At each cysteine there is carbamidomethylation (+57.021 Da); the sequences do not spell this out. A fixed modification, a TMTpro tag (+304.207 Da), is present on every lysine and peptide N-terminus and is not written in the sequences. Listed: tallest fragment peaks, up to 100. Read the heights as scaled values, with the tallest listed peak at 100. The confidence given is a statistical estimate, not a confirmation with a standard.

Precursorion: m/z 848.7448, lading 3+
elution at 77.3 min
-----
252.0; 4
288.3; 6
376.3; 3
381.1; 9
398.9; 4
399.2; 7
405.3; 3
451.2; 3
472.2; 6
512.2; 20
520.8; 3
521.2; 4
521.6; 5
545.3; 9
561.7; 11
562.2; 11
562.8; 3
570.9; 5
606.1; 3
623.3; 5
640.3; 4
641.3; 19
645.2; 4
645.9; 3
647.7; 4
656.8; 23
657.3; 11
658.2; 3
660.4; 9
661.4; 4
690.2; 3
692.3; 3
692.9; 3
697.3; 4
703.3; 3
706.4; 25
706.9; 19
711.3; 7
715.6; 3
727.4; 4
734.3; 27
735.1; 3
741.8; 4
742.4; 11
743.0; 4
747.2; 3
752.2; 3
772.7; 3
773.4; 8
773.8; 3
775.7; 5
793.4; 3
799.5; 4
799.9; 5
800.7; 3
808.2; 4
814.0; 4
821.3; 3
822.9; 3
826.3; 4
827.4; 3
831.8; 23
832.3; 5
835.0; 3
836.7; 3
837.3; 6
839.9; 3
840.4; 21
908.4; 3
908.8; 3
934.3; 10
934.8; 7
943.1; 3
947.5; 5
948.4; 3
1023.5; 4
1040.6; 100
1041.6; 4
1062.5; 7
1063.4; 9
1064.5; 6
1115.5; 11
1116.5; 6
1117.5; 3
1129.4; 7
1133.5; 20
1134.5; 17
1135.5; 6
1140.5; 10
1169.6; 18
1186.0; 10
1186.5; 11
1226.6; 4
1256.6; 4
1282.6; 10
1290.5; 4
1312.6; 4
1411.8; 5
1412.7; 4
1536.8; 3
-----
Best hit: AYTADQSVDGVADTWDQELR (confidence 90%)
Modifications: only the fixed ones
Matched intensity: 26%
Backbone bonds with an ion: 13 of 19
Protein match: chitinase (KY5_1172, A0A291Q350)
Protein positions: 107-126
Neutral mass: 2543.213 Da
Order not shown by the fragments: Y2-T3, Q6-V8, D9-G10, T14-W15, Q17-E18
Explained peaks: b11++ (706.4), b10++ (656.8), y9 (1133.5), y9 M+1 (1134.5), y9-H2O (1115.5), b19++ (1186.0), b8 (1140.5), y4 (545.3), y5 (660.4), y3-H2O (399.2), y8 (1062.5), b4 (711.3), y2 (288.3), y7 (947.5), b11 (1411.8), y5 M+1 (661.4), b11 M+1 (1412.7), b10 (1312.6), b7-H2O (1023.5), b3 (640.3), b5 (826.3), b1 (376.3), y7 M+1 (948.4)

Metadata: Taxonomy: Streptomyces formicae. Cleaved with trypsin. Setup: Orbitrap Eclipse, CID. Fragment m/z values are accurate only to about 0.5.